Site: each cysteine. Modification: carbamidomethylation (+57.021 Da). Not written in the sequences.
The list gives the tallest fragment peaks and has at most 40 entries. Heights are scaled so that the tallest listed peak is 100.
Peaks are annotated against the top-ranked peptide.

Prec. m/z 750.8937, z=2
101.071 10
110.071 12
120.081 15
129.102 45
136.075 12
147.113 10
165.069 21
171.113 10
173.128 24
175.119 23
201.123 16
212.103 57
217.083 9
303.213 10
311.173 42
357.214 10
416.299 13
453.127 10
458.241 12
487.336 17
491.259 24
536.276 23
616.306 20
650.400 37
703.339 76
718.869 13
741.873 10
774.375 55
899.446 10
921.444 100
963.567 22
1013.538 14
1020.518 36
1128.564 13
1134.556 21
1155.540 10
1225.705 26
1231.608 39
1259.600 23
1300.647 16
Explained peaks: {"Imm-F": 120.08, "b2": 171.11, "y1": 175.12, "int(PN)": 212.10, "int(DT)": 217.08, "int(VPN)": 311.17, "int(PNVF)": 458.24, "y5": 491.26, "y12 2+": 616.31, "y7": 703.34, "y8": 774.38, "y9": 921.44, "y10": 1020.52, "y11": 1134.56, "y12": 1231.61}
Candidate: LGVPNVFAPDTSAGR (0.99)
Modified residues: none | Elemental formula: C66H105N19O21 | Intensity explained: 56% | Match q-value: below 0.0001 | Protein match: Glycogen synthase, putative (TGME49_222800, S8FE85) | Organism: Toxoplasma gondii

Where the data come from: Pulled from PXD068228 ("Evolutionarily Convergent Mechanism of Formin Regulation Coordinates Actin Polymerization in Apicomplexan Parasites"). organism=Toxoplasma gondii ME49. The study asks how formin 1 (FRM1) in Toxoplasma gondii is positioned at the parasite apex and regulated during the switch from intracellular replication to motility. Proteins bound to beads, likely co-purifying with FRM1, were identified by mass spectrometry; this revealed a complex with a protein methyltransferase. Sample conditions: strain: ME49; extract: in-gel tryptic digest. The sample was digested using trypsin. The measurements were made on Orbitrap Eclipse.